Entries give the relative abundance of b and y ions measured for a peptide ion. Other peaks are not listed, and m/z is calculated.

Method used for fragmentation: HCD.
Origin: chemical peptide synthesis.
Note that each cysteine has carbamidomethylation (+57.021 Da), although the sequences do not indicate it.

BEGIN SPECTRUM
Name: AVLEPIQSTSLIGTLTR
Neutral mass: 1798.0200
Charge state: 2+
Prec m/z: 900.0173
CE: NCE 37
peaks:
171.11   75 "b2"
175.12   15 "y1"
276.17   6 "y2"
284.20   36 "b3"
389.25   6 "y3"
413.24   6 "b4"
490.30   5 "y4"
510.29   2 "b5"
547.32   39 "y5"
588.83   1 "y11++"
623.38   1 "b6"
660.40   24 "y6"
693.90   2 "y13++"
773.49   13 "y7"
860.52   25 "y8"
961.57   27 "y9"
1048.60   63 "y10"
1176.66   51 "y11"
1289.74   16 "y12"
1386.80   100 "y13"
1515.84   9 "y14"
1628.92   3 "y15"
END SPECTRUM

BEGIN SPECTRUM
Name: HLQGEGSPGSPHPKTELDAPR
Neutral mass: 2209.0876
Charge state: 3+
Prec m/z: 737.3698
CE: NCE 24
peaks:
251.15   81 "b2"
343.21   41 "y3"
513.78   12 "y9++"
592.78   33 "b12++"
630.84   10 "y11++"
705.35   13 "b14++"
709.33   19 "b7"
801.41   10 "y7"
823.42   29 "y16++"
916.45   29 "y18++"
934.45   43 "b18++"
950.43   9 "b10"
980.48   100 "y19++"
1026.56   25 "y9"
1037.02   19 "y20++"
1184.54   10 "b12"
END SPECTRUM

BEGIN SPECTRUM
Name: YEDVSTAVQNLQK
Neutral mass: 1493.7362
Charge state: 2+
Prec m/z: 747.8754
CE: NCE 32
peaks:
147.11   17 "y1"
275.17   13 "y2"
293.11   52 "b2"
388.26   9 "y3"
408.14   100 "b3"
502.30   20 "y4"
507.21   9 "b4"
594.24   4 "b5"
630.36   22 "y5"
729.43   26 "y6"
800.46   21 "y7"
901.51   31 "y8"
988.54   65 "y9"
993.45   12 "b9"
1087.61   15 "y10"
1202.64   29 "y11"
END SPECTRUM

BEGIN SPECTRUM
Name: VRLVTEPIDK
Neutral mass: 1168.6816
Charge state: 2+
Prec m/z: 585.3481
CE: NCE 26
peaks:
147.11   55 "y1"
256.18   10 "b2"
262.14   100 "y2"
349.71   5 "b6++"
369.26   2 "b3"
375.22   4 "y3"
398.24   15 "b7++"
468.33   9 "b4"
472.28   78 "y4"
535.81   2 "y9++"
569.38   7 "b5"
601.32   4 "y5"
698.42   83 "b6"
702.37   5 "y6"
795.47   3 "b7"
801.44   2 "y7"
908.56   46 "b8"
914.52   9 "y8"
1023.58   39 "b9"
END SPECTRUM

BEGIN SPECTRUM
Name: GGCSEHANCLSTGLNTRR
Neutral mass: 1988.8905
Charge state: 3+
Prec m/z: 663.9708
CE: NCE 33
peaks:
115.05   6 "b2"
175.12   18 "y1"
275.08   19 "b3"
409.24   2 "y7++"
452.75   6 "y8++"
487.17   2 "b9++"
491.16   2 "b5"
509.29   5 "y9++"
589.31   9 "y10++"
628.21   9 "b6"
646.33   44 "y11++"
681.85   92 "y12++"
699.25   9 "b7"
750.38   100 "y13++"
813.29   2 "b8"
814.90   36 "y14++"
858.42   64 "y15++"
908.40   5 "b17++"
938.43   7 "y16++"
973.33   3 "b9"
END SPECTRUM

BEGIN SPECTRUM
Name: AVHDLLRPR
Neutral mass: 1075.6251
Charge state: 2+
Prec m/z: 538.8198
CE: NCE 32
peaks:
175.12   89 "y1"
272.17   28 "y2"
308.17   26 "b3"
327.72   24 "y5++"
385.24   22 "y6++"
423.20   44 "b4"
453.77   100 "y7++"
503.30   17 "y8++"
536.28   18 "b5"
654.44   53 "y5"
769.47   28 "y6"
END SPECTRUM

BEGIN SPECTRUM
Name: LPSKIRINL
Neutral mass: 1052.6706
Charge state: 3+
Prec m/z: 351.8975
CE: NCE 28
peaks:
132.10   10 "y1"
211.14   4 "b2"
246.14   3 "y2"
348.23   5 "b6++"
378.76   10 "y6++"
422.27   23 "y7++"
426.27   4 "b4"
461.80   15 "b8++"
470.80   96 "y8++"
515.33   17 "y4"
628.41   46 "y5"
756.51   49 "y6"
843.54   100 "y7"
END SPECTRUM

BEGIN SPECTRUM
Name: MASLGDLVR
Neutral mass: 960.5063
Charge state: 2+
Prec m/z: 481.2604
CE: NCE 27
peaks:
175.12   5 "y1"
203.08   41 "b2"
274.19   2 "y2"
290.12   18 "b3"
336.71   2 "y6++"
380.22   2 "y7++"
387.27   10 "y3"
403.20   1 "b4"
415.74   1 "y8++"
460.22   1 "b5"
502.30   7 "y4"
559.32   73 "y5"
575.25   1 "b6"
672.40   23 "y6"
688.33   1 "b7"
759.44   100 "y7"
830.47   38 "y8"
END SPECTRUM

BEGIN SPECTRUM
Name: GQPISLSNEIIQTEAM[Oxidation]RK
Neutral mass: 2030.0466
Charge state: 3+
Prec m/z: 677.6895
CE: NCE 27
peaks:
147.11   3 "y1"
186.09   33 "b2"
261.15   1 "y4++"
283.14   6 "b3"
303.21   1 "y2"
376.19   1 "y6++"
396.22   1 "b4"
440.22   1 "y7++"
450.25   1 "y3"
496.76   1 "y8++"
521.29   3 "y4"
553.31   1 "y9++"
617.83   1 "y10++"
650.33   3 "y5"
674.85   3 "y11++"
718.36   13 "y12++"
751.38   4 "y6"
774.91   12 "y13++"
818.42   80 "y14++"
874.96   13 "y15++"
879.44   7 "y7"
923.49   100 "y16++"
992.52   6 "y8"
1105.60   2 "y9"
1152.63   2 "b11"
1234.65   1 "y10"
1348.69   1 "y11"
1435.72   2 "y12"
1635.84   1 "y14"
END SPECTRUM

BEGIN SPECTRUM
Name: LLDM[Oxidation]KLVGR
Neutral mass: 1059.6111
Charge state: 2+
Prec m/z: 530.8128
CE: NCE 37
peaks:
175.12   100 "y1"
227.18   31 "b2"
232.14   50 "y2"
286.70   12 "y5++"
331.21   41 "y3"
342.20   24 "b3"
360.22   31 "y6++"
417.73   21 "y7++"
444.29   98 "y4"
474.27   25 "y8++"
572.39   54 "y5"
719.42   23 "y6"
730.42   8 "b6"
834.45   32 "y7"
END SPECTRUM

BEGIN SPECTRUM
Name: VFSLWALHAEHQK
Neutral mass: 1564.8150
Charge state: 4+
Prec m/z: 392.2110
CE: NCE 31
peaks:
147.11   30 "y1"
247.14   39 "b2"
250.46   3 "y6+++"
275.17   28 "y2"
306.66   2 "y5++"
334.18   24 "b3"
375.19   100 "y6++"
412.23   50 "y3"
431.73   48 "y7++"
467.25   53 "y8++"
541.27   27 "y4"
560.29   75 "y9++"
612.31   87 "y5"
616.83   10 "y10++"
660.35   18 "y11++"
749.37   79 "y6"
862.45   40 "y7"
933.49   37 "y8"
1119.57   8 "y9"
END SPECTRUM

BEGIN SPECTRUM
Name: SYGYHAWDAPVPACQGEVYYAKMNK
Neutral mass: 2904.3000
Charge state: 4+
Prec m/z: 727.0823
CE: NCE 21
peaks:
147.11   1 "y1"
251.10   3 "b2"
261.16   1 "y2"
490.70   2 "b8++"
526.22   9 "b9++"
553.59   59 "y14+++"
574.74   33 "b10++"
591.33   1 "y5"
601.80   1 "y10++"
618.97   14 "y16+++"
624.28   14 "b11++"
642.65   3 "y17+++"
708.32   6 "b13++"
745.84   6 "y12++"
781.36   6 "y13++"
812.38   3 "y21+++"
829.89   100 "y14++"
879.42   5 "y15++"
885.74   5 "y23+++"
927.95   12 "y16++"
980.39   2 "b8"
1051.43   18 "b9"
1247.55   10 "b11"
END SPECTRUM